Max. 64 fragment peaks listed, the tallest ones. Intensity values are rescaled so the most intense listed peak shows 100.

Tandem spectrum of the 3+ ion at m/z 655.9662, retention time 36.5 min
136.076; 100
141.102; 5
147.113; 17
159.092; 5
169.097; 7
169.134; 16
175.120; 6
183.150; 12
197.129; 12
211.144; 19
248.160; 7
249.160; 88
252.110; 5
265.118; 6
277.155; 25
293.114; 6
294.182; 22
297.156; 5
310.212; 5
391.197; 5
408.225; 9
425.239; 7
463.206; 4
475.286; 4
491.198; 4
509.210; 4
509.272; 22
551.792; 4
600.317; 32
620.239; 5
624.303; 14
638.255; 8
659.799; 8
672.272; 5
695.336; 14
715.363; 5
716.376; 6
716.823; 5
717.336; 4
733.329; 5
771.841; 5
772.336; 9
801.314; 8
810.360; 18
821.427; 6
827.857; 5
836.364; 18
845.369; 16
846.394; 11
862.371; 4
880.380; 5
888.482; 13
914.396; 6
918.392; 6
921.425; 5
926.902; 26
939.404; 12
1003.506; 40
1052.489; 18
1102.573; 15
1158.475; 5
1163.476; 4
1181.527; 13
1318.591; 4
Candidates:
- IYEQNHELEDADTNFK: 0.99
Modifications: none
Monoisotopic mass: 1964.8752 Da
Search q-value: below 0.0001
Residues whose order the peaks leave open: E3-Q4
Annotated peaks:
imm Y 136.076
y1 147.113
a2 249.160
int(NH) 252.110
int(YE-CO) 265.118
b2 277.155
int(YE) 293.114
y2 294.182
y3-NH3 391.197
y3 408.225
int(EQNH) 509.210
y4 509.272
y5 624.303
y11++ 659.799
y6 695.336
y12++ 716.823
y13-H2O++ 771.841
y13-NH3++ 772.336
y7 810.360
b14-H2O++ 827.857
y14-H2O++ 836.364
y14++ 845.369
b7 914.396
y15-NH3++ 918.392
y15++ 926.902
y8 939.404
y9 1052.489
y10 1181.527
y11 1318.591
Likely interfering peptide: LPVDGGEAVQVTK, charge 2, m/z 656.86; its peaks: b2 211.144, y2 248.160, b3 310.212, b4 425.239, y4 475.286, y9 888.482, y10 1003.506, y11 1102.573

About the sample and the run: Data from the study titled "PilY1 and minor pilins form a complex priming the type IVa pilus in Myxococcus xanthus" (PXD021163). Organism of origin: Myxococcus xanthus DK 1622. Cells lysed in 2% SLS at 95 °C, reduced (TCEP), alkylated (iodoacetamide), acetone precipitated, trypsin digested, C18 desalted; nanoLC C18 120 min gradient on Q Exactive Plus, data-dependent MS/MS, label-free quantification (iBAQ). Recorded for this sample: strain: DK1622 derivative. Protease: trypsin.